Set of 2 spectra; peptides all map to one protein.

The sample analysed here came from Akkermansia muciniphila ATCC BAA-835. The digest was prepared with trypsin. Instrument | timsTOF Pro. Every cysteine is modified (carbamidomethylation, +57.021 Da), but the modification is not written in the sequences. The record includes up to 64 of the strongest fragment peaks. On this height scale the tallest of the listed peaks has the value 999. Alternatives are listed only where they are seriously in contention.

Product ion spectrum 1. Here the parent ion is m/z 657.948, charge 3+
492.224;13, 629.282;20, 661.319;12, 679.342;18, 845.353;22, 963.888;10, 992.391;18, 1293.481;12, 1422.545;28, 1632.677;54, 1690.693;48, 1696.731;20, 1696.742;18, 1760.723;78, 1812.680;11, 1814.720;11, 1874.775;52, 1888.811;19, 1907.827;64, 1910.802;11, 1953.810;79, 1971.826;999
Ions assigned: y(4) (492.224); y(5) (629.282); y(8) (992.391); y(10) (1293.481); y(11) (1422.545); y(13) (1632.677); y(14)^2 (845.353); y(15) (1760.723); y(16) (1874.775); b(7) (679.342); y(15)-64 (1696.742); p (1971.826)
Peptide: PNAGPIEWDSEM[+15.9949]HGMER, firm, 98%

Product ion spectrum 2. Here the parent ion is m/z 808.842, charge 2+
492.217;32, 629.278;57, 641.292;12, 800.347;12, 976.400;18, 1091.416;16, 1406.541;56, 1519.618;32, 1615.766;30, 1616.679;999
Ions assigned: y(4) (492.217); y(5) (629.278); y(8) (976.400); y(9) (1091.416); y(11) (1406.541); y(12) (1519.618); b(5) (641.292); p (1616.679)
Peptide: PIEWDSEMHGMER, firm, 99%

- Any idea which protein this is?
  Uncharacterized protein (Amuc_1409, B2UKV9).

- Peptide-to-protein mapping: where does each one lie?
  PNAGPIEWDSEMHGMER (42-58), PIEWDSEMHGMER (46-58).

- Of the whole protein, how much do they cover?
  17 of its 150 residues (11%).